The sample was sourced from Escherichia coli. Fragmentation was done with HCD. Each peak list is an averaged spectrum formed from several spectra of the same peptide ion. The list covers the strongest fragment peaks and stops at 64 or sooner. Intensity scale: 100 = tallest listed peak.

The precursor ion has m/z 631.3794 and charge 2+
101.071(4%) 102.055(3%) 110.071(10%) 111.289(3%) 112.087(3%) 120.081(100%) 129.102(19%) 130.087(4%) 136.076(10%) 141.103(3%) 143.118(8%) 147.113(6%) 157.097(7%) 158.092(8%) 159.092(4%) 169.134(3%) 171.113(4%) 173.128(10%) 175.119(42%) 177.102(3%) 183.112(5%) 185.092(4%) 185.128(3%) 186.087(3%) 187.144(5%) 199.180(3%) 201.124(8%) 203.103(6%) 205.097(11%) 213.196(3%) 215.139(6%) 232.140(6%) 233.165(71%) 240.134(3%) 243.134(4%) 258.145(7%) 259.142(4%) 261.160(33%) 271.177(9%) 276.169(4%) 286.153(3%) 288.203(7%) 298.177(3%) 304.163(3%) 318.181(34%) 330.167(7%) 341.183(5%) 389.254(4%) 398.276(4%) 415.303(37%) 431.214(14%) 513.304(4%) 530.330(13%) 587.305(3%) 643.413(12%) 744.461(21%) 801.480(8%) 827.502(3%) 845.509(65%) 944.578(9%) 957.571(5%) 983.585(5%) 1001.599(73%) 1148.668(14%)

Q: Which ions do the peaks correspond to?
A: 175.119 y1 +R, 288.203 y2 +I, 415.303 y3 +I[Methyl], 530.330 y4 +D, 643.413 y5 +L, 744.461 y6 +T, 845.509 y7 +T, 944.578 y8 +V, 1001.599 y9 +G, 1148.668 y10 +F, 261.160 b2 +LF, 318.181 b3 +G, 158.092 y1-NH3, 271.177 y2-NH3, 398.276 y3-NH3, 513.304 y4-NH3, 827.502 y7-H2O, 983.585 y9-H2O, 233.165 a2, 129.102 internal-GV-CO, 157.097 internal-GV, 173.128 internal-VT-CO, 177.102 internal-FG-CO, 183.112 internal-VT-H2O, 185.092 internal-TT-H2O, 187.144 internal-TL-CO, 201.124 internal-VT, 203.103 internal-TT, 205.097 internal-FG, 215.139 internal-TL, 240.134 internal-GVT-H2O, 243.134 internal-DI[Methyl], 258.145 internal-GVT, 304.163 internal-FGV, 330.167 internal-TLD, 431.214 internal-TTLD, 112.087 immonium R-NH3, 120.081 immonium F

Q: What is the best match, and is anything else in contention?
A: LFGVTTLDI[Methyl]IR, probability 99%

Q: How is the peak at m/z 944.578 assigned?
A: m/z 944.578 is due to y8, that is, the last 8 residues (VTTLDIIR), charge 1+.